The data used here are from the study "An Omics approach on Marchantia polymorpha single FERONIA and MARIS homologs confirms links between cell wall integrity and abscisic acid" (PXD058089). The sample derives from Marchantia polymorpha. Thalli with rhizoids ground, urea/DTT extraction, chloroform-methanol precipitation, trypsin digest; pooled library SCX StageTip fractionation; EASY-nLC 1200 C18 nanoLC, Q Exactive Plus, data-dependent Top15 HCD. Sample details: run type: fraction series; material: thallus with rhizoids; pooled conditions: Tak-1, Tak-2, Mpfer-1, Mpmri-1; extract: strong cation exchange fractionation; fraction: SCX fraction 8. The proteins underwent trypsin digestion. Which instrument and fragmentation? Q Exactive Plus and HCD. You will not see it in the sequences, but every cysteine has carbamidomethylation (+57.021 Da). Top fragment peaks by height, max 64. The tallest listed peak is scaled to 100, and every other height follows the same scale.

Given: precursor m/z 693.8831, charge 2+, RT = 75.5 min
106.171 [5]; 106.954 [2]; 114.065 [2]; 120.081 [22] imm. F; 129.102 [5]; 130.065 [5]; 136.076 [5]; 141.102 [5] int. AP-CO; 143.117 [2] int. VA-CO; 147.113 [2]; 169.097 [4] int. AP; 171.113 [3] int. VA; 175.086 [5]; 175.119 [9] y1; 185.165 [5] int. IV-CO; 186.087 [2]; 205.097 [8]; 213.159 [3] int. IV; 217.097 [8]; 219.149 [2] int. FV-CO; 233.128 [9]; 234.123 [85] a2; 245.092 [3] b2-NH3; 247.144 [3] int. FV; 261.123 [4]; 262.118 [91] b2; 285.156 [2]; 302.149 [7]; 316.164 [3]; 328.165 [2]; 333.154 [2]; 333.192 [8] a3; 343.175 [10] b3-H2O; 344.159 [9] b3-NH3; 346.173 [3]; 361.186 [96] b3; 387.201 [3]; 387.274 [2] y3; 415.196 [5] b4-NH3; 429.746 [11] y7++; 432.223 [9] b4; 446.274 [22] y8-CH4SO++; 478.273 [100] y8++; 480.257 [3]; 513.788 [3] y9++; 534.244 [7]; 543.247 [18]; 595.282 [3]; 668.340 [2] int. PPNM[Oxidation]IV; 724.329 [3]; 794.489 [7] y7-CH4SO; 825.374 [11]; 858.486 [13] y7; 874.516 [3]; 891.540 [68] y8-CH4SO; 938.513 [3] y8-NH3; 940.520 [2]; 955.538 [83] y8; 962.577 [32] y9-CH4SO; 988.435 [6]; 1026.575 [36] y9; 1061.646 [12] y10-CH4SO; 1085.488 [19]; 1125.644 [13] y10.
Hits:
#1 NFVAPPNM[Oxidation]IVIR (near certain)
Elemental formula: C63H103N17O16S
Monoisotopic mass: 1385.7489 Da
Precursor error: +1.9 ppm
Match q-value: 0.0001
Order not shown by the fragments: N1-F2, P6-I9, V10-I11
Likely also present: FGVPYTEDSFAR, charge 2, m/z 694.83; its peaks: b2 at 205.097, y4 at 480.257, y5 at 595.282, y6 at 724.329, y7 at 825.374, y8 at 988.435, y9 at 1085.488